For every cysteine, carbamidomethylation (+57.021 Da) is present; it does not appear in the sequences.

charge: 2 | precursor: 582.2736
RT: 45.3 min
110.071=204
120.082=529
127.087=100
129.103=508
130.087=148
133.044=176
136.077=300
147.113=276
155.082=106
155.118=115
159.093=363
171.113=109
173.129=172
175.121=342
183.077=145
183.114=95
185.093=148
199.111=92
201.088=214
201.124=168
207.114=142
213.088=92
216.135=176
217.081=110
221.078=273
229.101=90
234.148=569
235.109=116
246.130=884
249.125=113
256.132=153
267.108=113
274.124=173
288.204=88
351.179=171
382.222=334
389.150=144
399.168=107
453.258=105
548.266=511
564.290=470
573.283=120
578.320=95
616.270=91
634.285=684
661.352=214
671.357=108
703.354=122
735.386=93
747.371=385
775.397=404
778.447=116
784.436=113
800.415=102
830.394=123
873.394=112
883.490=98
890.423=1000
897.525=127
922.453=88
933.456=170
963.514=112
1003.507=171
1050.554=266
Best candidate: CLDNLCVNR (99%)
PTMs: only the fixed ones | Monoisotopic mass: 1162.5223 Da | Error: +8.9 ppm | Explained intensity: 29% | Bond coverage: 6 of 8 | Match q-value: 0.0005 | Source protein: Glioma pathogenesis-related protein 1 (GLIPR1, P48060) | Residues: 201-209 | Organism: Homo sapiens | Residues the ladder does not order: C6-N8
Peak identities: a1 at 133.044 | y1 at 175.121 | a2 at 246.130 | b2 at 274.124 | b3 at 389.150 | y4 at 548.266 | y5 at 661.352 | y6 at 775.397 | y7-NH3 at 873.394 | y7 at 890.423 | y8 at 1003.507

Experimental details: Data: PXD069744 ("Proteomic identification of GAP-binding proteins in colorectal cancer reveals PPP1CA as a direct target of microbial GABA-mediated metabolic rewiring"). Sample from Homo sapiens. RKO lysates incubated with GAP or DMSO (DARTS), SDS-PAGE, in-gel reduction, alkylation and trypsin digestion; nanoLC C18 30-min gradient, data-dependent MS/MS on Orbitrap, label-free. Recorded for this sample: strain: RKO; material: cell lysate; health: colorectal cancer; treatment: glyceraldehyde 3-phosphate. Protease used: trypsin. The mass spectrometer used was Orbitrap Fusion Lumos, with HCD as the fragmentation method.